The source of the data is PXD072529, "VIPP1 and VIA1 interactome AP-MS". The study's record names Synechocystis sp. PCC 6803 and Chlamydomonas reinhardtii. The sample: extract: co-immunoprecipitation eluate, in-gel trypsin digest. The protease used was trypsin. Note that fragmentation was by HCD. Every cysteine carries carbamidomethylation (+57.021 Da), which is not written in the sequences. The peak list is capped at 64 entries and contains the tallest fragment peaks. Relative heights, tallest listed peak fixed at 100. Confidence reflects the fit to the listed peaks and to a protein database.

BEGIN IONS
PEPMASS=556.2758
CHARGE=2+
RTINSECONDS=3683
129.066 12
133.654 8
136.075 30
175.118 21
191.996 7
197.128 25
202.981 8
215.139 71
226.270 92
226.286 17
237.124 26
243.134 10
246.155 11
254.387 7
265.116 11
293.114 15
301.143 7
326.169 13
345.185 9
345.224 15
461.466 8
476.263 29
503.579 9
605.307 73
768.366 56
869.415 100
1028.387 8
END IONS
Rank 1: EITYEMVAR
Probability correct: 99%
Competing matches: -
Modified residues: none | Calculated mass: 1110.5379 Da | Precursor mass error: -0.8 ppm | Bond coverage: 7 of 8 | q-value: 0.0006 | From protein: Eukaryotic translation initiation factor 3 subunit C (CHLRE_04g217550v5, A0A2K3DTD5) | Taxon: Chlamydomonas reinhardtii | Precursor neutral mass: 1110.537 Da | Residues whose order the peaks leave open: E1-I2
Explained peaks:
136.075	imm(Y)
175.118	y1
215.139	a2
237.124	internal TY-CO
243.134	b2
246.155	y2
265.116	internal TY
293.114	internal YE
326.169	b3-H2O
345.224	y3
476.263	y4
605.307	y5
768.366	y6
869.415	y7